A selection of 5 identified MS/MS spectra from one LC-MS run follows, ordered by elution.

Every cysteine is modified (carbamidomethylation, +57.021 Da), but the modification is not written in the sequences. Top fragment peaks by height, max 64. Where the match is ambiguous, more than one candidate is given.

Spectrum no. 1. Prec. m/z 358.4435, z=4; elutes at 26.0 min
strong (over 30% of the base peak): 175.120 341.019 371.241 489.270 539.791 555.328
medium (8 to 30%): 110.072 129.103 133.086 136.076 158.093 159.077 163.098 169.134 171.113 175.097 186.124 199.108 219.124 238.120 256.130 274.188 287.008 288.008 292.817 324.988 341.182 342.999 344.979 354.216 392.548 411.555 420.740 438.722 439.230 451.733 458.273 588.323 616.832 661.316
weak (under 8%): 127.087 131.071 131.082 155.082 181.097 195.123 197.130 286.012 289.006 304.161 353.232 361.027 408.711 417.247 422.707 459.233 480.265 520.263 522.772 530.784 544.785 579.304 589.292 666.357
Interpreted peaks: y1 +R = 175.120; y2 +V = 274.188; y3 +P = 371.241; y3(2+) = 186.124; y4 +S = 458.273; y5 +P = 555.328; y7(2+) +RE = 420.740; y8(2+) +H = 489.270; y9(2+) +T = 539.791; y10(2+) +P = 588.323; y10(3+) = 392.548; y11(2+) +G = 616.832; y11(3+) = 411.555; b2 +PT = 199.108; b3 +G = 256.130; b8(2+) = 438.722; b8(3+) = 292.817; y1-NH3 = 158.093; y3-H2O = 353.232; y3-NH3 = 354.216; y6-H2O = 666.357; y8-H2O(2+) = 480.265; y9-H2O(2+) = 530.784; b2-H2O = 181.097; b3-H2O = 238.120; a2 = 171.113; internal-GP-CO = 127.087; internal-TG-CO = 131.082; internal-GP = 155.082; internal-TG = 159.077; internal-PV-CO = 169.134; internal-PV = 197.130; internal-HREP = 520.263; imm H = 110.072
Top candidate: PTGPTHREPSPVR
Posterior probability: 99%

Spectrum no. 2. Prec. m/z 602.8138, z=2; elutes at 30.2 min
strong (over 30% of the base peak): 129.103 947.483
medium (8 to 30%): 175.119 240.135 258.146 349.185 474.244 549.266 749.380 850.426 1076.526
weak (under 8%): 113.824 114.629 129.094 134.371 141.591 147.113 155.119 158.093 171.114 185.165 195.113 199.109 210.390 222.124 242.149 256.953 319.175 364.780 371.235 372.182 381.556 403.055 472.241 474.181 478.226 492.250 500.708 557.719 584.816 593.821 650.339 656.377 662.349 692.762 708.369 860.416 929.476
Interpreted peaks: y1 +R = 175.119; y3 +SS = 349.185; y4 +E = 478.226; y5 +A = 549.266; y6 +I = 662.349; y7 +S = 749.380; y8 +T = 850.426; y9 +P = 947.483; y9(2+) = 474.244; y10 +E = 1076.526; b2 +KE = 258.146; b9(2+) = 472.241; y1-NH3 = 158.093; y9-H2O = 929.476; b2-H2O = 240.135; internal-PT-CO = 171.114; internal-PT = 199.109
Top candidate: KEPTSIAESSR
Posterior probability: 99%

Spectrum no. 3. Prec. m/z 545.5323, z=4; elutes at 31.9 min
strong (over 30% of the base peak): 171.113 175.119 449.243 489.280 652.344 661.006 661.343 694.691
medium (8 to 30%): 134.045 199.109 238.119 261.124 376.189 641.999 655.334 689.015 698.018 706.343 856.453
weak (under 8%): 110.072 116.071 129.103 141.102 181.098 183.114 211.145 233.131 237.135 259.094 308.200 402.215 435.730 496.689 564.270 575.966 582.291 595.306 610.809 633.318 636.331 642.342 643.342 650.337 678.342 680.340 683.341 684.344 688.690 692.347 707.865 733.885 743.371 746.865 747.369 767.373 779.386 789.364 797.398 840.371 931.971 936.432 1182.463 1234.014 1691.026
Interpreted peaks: y1 +R = 175.119; y4 +NLS = 489.280; y6 +YD = 767.373; y11(2+) = 652.344; y14(3+) +HRE = 575.966; y16(3+) +PT = 641.999; y17(3+) +G = 661.006; y18(3+) +T = 694.691; b2 +PT = 199.109; y10-NH3(2+) = 595.306; y11-H2O(2+) = 643.342; y12-H2O(2+) = 707.865; b2-H2O = 181.098; b3-H2O = 238.119; a2 = 171.113; imm H = 110.072; y17(3+) M+1 = 661.343
Top candidate: PTGPTHREPSPVRYDNLSR
Posterior probability: 90%

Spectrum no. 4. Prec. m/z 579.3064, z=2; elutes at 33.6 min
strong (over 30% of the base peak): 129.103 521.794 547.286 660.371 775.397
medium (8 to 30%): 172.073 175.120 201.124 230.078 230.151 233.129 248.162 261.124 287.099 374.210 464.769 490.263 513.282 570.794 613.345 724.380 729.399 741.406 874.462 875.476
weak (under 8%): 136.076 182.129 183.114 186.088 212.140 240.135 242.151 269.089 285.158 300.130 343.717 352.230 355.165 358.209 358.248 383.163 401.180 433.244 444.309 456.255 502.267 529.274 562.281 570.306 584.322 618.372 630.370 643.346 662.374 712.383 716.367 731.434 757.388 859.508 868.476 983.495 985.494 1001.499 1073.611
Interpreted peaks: y2 +TK = 248.162; y4 +GQ = 433.244; y5 +G = 490.263; y6 +G = 547.286; y7 +I = 660.371; y8 +D = 775.397; y9 +V = 874.462; y1-H2O = 129.103; y2-H2O = 230.151; y3-H2O = 358.209; y6-H2O = 529.274; y7-NH3 = 643.346; y8-H2O = 757.388; y10-NH3 = 985.494; precursor-H2O(2+) = 570.306; internal-GGG = 172.073; internal-IGGG = 285.158; internal-GGGQ = 300.130
Top candidate: (+42.01)-IQVDIGGGQTK
Posterior probability: 90%

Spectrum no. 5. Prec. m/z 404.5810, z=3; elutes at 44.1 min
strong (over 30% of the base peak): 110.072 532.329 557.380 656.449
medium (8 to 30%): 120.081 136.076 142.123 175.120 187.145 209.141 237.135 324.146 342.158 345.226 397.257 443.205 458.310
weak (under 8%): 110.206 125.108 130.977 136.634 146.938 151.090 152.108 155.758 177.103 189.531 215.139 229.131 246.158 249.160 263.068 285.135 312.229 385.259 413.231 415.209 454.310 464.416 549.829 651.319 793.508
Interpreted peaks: y1 +R = 175.120; y2 +A = 246.158; y3 +V = 345.226; y4 +L = 458.310; y5 +V = 557.380; y6 +V = 656.449; y7 +H = 793.508; y7(2+) = 397.257; y10(2+) +TGF = 549.829; b2 +LT = 215.139; y2-NH3 = 229.131; a2 = 187.145; internal-HV-CO = 209.141; internal-HV = 237.135; internal-FH = 285.135; internal-VVL = 312.229; internal-GFH = 342.158; internal-TGFH = 443.205; imm H = 110.072; imm F = 120.081
Top candidate: LTGFHVVLVAR
Posterior probability: 99%

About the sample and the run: The biological source of the sample is Homo sapiens. Peptide fragmentation: HCD.